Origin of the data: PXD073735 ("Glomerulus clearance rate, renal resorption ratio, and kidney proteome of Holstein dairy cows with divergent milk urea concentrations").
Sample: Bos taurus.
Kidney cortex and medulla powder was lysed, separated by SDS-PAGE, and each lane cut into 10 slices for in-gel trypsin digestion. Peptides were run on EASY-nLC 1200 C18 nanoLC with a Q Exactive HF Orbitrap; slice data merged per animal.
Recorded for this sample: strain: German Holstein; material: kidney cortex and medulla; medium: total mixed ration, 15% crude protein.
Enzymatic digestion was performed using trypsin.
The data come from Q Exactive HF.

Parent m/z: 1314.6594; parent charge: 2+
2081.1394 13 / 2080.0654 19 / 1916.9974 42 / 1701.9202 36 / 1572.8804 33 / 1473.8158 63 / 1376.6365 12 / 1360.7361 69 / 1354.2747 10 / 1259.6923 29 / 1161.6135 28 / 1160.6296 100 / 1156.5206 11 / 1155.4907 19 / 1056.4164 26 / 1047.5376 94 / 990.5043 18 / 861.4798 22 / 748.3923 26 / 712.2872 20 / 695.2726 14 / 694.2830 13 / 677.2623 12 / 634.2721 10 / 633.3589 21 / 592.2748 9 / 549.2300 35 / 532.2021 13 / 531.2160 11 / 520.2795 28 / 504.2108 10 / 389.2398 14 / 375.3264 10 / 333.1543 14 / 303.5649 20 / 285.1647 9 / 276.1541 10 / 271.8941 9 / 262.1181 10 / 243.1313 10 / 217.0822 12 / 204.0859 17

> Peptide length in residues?
23 residues long.

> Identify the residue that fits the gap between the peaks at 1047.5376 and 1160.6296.
The two peaks differ by 113.0920; this matches leucine or isoleucine (L/I), residue mass 113.0841.

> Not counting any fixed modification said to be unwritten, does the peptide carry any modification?
No, there is none to report.

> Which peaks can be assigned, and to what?
276.1541 (y2 +EK); 389.2398 (y3 +L); 520.2795 (y4 +M); 633.3589 (y5 +L); 748.3923 (y6 +D); 861.4798 (y7 +I); 990.5043 (y8 +E); 1047.5376 (y9 +G); 1160.6296 (y10 +L); 1259.6923 (y11 +V); 1360.7361 (y12 +T); 1473.8158 (y13 +I); 1572.8804 (y14 +V); 1701.9202 (y15 +E); 1916.9974 (y17 +SQ); 2080.0654 (y18 +Y); 217.0822 (b2 +SE); 549.2300 (b5 +FNA); 712.2872 (b6 +Y); 1056.4164 (b9 +SQE); 1155.4907 (b10 +V); 531.2160 (b5-H2O); 532.2021 (b5-NH3); 694.2830 (b6-H2O); 695.2726 (b6-NH3); 243.1313 (int EI); 262.1181 (int FN); 333.1543 (int FNA)

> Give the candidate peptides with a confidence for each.
- SEFNAYSQEVITVLGEIDLMLEK (0.99)

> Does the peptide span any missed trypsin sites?
Missed cleavages: none.

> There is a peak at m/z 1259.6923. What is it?
m/z 1259.6923 = y11; the last 11 residues (VLGEIDLMLEK), charge 1+.

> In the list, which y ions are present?
y2, y3, y4, y5, y6, y7, y8, y9, y10, y11, y12, y13, y14, y15, y17 and y18.